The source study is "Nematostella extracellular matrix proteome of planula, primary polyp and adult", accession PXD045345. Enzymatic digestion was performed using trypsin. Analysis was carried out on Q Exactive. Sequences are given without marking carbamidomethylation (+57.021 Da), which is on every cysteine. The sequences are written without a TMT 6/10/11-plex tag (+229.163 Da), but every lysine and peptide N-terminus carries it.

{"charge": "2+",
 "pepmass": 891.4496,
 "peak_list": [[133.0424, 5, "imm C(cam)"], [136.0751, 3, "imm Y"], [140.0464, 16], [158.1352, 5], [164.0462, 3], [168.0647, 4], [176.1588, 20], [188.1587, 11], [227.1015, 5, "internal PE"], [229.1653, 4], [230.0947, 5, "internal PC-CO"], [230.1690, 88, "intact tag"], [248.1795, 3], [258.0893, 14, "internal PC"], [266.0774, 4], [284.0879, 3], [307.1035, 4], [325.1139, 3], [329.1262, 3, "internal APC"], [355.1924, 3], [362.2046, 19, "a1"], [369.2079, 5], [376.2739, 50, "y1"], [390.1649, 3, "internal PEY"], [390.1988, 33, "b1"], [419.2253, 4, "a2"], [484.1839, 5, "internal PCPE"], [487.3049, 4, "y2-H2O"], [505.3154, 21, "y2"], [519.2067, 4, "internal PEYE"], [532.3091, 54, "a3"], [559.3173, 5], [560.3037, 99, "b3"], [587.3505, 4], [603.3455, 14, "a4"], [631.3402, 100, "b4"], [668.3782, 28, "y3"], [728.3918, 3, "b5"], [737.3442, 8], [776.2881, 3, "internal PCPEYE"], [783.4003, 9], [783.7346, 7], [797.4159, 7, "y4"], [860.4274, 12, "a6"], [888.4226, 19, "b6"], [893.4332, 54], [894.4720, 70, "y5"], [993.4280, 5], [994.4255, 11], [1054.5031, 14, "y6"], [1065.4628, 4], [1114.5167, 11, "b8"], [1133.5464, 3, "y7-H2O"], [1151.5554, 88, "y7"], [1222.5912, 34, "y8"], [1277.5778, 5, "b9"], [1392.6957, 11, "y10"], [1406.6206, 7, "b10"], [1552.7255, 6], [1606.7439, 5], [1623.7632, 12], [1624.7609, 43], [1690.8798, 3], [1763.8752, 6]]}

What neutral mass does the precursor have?
Result 1780.885 Da; calc: (m/z − 1.00728) × 2.

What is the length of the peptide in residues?
It contains 11 residues.

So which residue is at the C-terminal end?
Lysine [K].

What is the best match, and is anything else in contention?
#1 CGIAPCPEYEK 99%